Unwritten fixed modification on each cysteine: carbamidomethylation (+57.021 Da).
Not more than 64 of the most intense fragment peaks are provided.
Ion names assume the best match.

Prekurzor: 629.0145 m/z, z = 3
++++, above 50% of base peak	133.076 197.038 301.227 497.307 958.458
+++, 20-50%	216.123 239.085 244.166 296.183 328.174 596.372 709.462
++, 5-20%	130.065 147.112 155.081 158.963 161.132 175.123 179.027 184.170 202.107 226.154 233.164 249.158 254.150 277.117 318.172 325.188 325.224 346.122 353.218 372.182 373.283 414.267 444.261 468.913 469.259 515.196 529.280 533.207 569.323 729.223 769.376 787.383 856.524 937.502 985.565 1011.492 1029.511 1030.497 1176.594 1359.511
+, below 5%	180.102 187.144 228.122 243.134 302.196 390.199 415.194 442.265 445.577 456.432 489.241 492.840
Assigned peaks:
  147.11 y1 +K
  244.17 y2 +P
  497.31 y5 +PGV
  249.16 y5^2+
  596.37 y6 +V
  709.46 y7 +I
  856.52 y8 +F
  985.57 y9 +E
  442.27 b5
  787.38 b8 +SEE
  1029.51 b10 +IE
  1176.59 b11 +F
  226.15 y2-18
  325.22 y3-18
  254.15 b3-18
  325.19 b4-18
  769.38 b8-18
  1011.49 b10-18
  414.27 a5
  346.12 int. SEE
  353.22 int. VPGV
  390.20 int. IEF
Proposed peptide: LGTAVSEEIEFIVPGVPK (0.99)
Modifications: none | Monoisotopic mass: 1884.0244 Da | Residues the ladder does not order: L1-V5, S6-E8, P14-V16

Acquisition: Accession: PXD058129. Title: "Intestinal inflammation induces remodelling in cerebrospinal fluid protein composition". Organism(s): Mus musculus. Recorded for this sample: material: cerebrospinal fluid; extract: ENRICH-iST bead enrichment. Cleavage enzyme: trypsin. Acquired on Q Exactive.